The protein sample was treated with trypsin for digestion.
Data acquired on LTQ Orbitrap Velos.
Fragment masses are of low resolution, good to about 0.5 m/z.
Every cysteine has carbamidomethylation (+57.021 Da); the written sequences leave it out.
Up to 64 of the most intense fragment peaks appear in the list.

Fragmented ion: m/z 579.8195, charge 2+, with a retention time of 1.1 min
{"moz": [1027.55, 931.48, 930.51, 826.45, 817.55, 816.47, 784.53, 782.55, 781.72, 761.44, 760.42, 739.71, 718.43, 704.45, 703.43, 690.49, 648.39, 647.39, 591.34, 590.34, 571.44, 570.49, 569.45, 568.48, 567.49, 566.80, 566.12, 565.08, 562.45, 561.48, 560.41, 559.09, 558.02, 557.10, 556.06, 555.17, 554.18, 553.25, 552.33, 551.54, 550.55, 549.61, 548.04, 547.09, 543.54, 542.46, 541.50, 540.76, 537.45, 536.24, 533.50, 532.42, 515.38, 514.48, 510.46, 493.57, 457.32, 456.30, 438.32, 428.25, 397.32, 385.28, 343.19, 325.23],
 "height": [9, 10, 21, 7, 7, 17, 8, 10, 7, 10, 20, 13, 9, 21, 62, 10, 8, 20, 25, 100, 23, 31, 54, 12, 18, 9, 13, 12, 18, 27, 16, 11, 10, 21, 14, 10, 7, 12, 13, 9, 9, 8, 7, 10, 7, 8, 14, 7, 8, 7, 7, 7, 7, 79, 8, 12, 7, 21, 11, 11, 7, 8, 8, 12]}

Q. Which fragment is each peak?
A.
m/z 590.34: y5+
m/z 703.43: y6+
m/z 816.47: y7+
m/z 930.51: y8+
m/z 1027.55: y9+
m/z 514.48: y9++
m/z 343.19: b3+
m/z 456.30: b4+
m/z 569.45: b5+
m/z 325.23: b3-H2O+
m/z 438.32: b4-H2O+
m/z 552.33: b5-NH3+
m/z 428.25: a4+
m/z 457.32: b4+ M+1
m/z 591.34: y5+ M+1
m/z 704.45: y6+ M+1
m/z 817.55: y7+ M+1
m/z 931.48: y8+ M+1

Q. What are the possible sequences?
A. MPNLLPFQAK - 99%

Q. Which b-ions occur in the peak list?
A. b3, b4 and b5.